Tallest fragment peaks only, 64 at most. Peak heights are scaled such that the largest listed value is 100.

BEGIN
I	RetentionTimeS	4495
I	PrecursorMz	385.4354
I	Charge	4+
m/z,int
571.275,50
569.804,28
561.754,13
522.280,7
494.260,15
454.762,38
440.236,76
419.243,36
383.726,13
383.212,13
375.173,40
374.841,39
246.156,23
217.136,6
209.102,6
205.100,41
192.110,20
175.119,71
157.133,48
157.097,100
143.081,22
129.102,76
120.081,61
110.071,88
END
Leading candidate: TMLAHGDLEMGHAR
P(correct): 90%
Mods: none | Error: -0.3 ppm | Bond coverage: 6 of 13 | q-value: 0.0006 | Source protein: Probable chromosome-partitioning protein ParB (parB, P0A151) | Residues: 181-194 | Organism: Pseudomonas putida | Order not fixed by the main ion series: T1-A4, H5-E9
Peak labels: 110.07 immonium H | 175.12 y1+ | 192.11 y3++ | 205.10 a2+ | 209.10 int(AH) | 246.16 y2+ | 374.84 y10+++ | 375.17 y10+++ isotope | 383.21 y3+ | 440.24 y4+ | 561.75 y10++ | 571.28 y5+

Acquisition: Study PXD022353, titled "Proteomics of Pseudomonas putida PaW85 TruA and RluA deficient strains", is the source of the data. Sample: Pseudomonas putida KT2440. Experimental condition: strain: PaW85 (KT2440 isogenic); material: whole cells; genotype: rluA deletion; medium: M9 glucose + casamino acids; time: mid-log phase. The protease here was trypsin. The instrument in this experiment was LTQ Orbitrap XL.